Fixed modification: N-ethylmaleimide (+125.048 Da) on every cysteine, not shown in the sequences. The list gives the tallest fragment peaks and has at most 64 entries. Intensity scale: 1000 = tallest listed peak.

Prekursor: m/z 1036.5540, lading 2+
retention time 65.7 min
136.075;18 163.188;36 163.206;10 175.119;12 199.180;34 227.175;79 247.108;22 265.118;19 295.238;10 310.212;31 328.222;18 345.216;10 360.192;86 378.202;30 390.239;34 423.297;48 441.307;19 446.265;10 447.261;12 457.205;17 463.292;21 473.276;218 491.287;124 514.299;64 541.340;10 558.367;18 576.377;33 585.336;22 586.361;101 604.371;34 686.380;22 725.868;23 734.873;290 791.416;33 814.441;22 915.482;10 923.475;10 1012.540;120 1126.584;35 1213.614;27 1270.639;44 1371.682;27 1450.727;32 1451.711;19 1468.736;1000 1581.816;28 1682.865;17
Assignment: ILYTIPTGSNPTGATAPLER (prob. 0.99)
Mods: none; Calculated mass: 2071.0950 Da; Intensity explained: 92%; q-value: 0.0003; Precursor neutral mass: 2071.093 Da
Explained peaks: 136.075 imm. Y | 175.119 y1+ | 199.180 a2+ | 227.175 b2+ | 247.108 int YT-H2O | 265.118 int YT | 360.192 int LYT-H2O | 378.202 int LYT | 390.239 b3+ | 457.205 int PTGSN | 463.292 a4+ | 473.276 b4-H2O+ | 491.287 b4+ | 514.299 y4+ | 576.377 a5+ | 585.336 y5+ | 586.361 b5-H2O+ | 604.371 b5+ | 686.380 y6+ | 725.868 y15-H2O++ | 734.873 y15++ | 791.416 y16++ | 814.441 y8+ | 915.482 y9+ | 923.475 y18++ | 1012.540 y10+ | 1126.584 y11+ | 1213.614 y12+ | 1270.639 y13+ | 1371.682 y14+ | 1450.727 y15-H2O+ | 1451.711 y15-NH3+ | 1468.736 y15+ | 1581.816 y16+ | 1682.865 y17+

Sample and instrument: Species listed for the study: Yarrowia lipolytica and Rhodotorula toruloides. Conditions of this sample: strain: IFO0880; material: cells; method: label-free data-dependent acquisition, Orbitrap Fusion Lumos. The proteins underwent trypsin digestion. Fragmented by HCD.